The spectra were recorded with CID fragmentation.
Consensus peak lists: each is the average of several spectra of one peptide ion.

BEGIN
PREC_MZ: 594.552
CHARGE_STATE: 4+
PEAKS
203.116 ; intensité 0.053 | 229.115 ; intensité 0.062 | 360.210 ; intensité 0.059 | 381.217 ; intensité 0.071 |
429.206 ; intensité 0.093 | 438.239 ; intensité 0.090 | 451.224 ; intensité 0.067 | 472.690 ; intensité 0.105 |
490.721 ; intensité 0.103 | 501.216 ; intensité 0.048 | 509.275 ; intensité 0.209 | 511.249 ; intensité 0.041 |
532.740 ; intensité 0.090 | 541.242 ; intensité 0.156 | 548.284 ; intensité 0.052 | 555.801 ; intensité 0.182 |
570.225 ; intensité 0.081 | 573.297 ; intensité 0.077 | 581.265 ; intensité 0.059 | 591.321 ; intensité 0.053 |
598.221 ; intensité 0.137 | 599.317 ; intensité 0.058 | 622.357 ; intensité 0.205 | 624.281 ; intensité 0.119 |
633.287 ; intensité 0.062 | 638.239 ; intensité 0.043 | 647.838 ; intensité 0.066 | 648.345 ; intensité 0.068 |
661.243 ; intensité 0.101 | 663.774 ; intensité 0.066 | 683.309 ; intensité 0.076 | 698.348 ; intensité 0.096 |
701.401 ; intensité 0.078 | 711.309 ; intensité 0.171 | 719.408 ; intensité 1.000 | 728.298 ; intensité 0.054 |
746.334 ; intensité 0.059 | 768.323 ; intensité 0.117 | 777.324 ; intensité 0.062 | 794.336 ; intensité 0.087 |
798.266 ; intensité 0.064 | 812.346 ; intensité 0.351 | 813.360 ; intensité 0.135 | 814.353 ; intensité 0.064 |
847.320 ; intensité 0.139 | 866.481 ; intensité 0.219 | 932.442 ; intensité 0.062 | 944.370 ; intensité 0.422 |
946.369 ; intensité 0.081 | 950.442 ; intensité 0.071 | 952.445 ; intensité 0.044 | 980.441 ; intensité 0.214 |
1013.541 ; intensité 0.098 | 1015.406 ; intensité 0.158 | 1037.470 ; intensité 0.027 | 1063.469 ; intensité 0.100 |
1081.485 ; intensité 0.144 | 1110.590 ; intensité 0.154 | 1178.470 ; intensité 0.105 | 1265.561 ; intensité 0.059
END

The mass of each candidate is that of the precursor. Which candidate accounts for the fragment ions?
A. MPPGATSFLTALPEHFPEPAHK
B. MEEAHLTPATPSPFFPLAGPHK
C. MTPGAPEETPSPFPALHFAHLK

Answer: B, MEEAHLTPATPSPFFPLAGPHK. b and y ions matched in the spectrum: 0 for A, 21 for B and 1 for C.

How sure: 99%
Ion assignments: y3 (381.22), y4 (438.24), y5 (509.28), y6 (622.36), y7 (719.41), y7^2 (360.21), y8 (866.48), y9 (1013.54), y10 (1110.59), y10^2 (555.80), y11^2 (599.32), y12^2 (647.84), b5 (598.22), b6 (711.31), b7 (812.35), b9 (980.44), b9^2 (490.72), b10 (1081.49), b10^2 (541.24), b12 (1265.56), b12^2 (633.29), b7-H2O (794.34), b10-H2O (1063.47), b12-H2O^2 (624.28), b14-H2O^2 (746.33), a5 (570.23), a6 (683.31), a9 (952.45), internal PSPF (429.21), internal EAHL (451.22), internal PLAGPH (573.30), y12^2 isotope (648.35), b7 isotope (813.36), b7 2nd isotope (814.35)